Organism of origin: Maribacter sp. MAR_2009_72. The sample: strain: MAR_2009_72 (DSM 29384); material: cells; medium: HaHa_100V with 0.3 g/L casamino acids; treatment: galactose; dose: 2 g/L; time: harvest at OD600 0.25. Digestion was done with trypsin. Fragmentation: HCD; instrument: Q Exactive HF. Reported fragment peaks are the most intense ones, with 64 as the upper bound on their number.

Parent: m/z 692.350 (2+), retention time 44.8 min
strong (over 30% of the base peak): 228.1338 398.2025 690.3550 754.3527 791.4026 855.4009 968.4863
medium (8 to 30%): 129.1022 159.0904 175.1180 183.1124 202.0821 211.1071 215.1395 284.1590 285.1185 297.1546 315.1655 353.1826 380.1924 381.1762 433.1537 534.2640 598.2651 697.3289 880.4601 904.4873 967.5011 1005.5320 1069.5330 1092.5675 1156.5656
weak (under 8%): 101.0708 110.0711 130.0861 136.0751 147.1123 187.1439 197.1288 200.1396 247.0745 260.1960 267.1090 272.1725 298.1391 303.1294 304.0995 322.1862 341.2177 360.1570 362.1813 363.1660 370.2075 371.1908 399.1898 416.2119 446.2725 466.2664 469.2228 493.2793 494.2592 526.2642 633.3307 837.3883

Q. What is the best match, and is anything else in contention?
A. LNSTITGVEM[Oxidation]FR
Confidence: firm, 99%

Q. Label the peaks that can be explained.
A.
y1 175.1180
internal-TI-CO 187.1439
internal-TI-H2O 197.1288
a2 200.1396
internal-NS 202.0821
b2-NH3 211.1071
internal-TI 215.1395
b2 228.1338
internal-NST-H2O 285.1185
b3-H2O 297.1546
b3-NH3 298.1391
internal-NST 303.1294
b3 315.1655
y2 322.1862
b4-H2O 398.2025
b4-NH3 399.1898
b4 416.2119
y3 469.2228
y9-H2O(2+) 526.2642
y4-CH4SO 534.2640
y4 598.2651
y5-CH4SO 633.3307
y6-CH4SO 690.3550
y5 697.3289
y6 754.3527
y7-CH4SO 791.4026
y7-H2O 837.3883
y7 855.4009
y8-CH4SO 904.4873
y8 968.4863
y9-CH4SO 1005.5320
y9 1069.5330
y10-CH4SO 1092.5675
y10 1156.5656

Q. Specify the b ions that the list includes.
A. b2, b3 and b4.

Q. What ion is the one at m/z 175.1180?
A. Peak at m/z 175.1180, assigned y1: the last residue (R), charge 1+.